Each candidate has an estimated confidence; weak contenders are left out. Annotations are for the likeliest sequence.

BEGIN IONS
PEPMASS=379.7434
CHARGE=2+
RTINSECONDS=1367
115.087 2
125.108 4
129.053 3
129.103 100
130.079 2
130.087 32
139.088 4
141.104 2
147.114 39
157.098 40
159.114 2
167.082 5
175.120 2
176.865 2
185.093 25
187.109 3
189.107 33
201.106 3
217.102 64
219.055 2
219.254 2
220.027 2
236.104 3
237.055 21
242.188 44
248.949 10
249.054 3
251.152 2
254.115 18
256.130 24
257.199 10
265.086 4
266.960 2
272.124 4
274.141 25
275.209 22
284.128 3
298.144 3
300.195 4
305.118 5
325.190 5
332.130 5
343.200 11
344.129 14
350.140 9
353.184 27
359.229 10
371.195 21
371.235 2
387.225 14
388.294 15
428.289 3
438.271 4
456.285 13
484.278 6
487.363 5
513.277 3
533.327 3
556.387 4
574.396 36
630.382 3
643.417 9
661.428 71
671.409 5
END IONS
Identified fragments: y1+ +K (147.11), y2+ +K (275.21), y3+ +L (388.29), y4+ +V (487.36), y5+ +S (574.40), y6+ +S (661.43), b2+ +PS (185.09), b3+ +S (272.12), b4+ +V (371.20), b5+ +L (484.28), y1-H2O+ (129.10), y1-NH3+ (130.09), y2-H2O+ (257.20), y5-H2O+ (556.39), y6-H2O+ (643.42), b2-H2O+ (167.08), b3-H2O+ (254.12), b4-H2O+ (353.18), a2+ (157.10), a4+ (343.20), a5+ (456.29), precursor-NH3++ (371.24), int(SV-CO) (159.11), int(SV) (187.11), int(LK) (242.19), int(SSV-H2O) (256.13), int(SSV) (274.14), int(SVL) (300.20), int(SSVL) (387.23), int(SVLK) (428.29)
Suggested sequence: PSSVLKK, probability 50%; else PSSVIKK, probability 50%
The sequence fits with Ile and with Leu.

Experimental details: The biological material was derived from Homo sapiens. The method of fragmentation was HCD.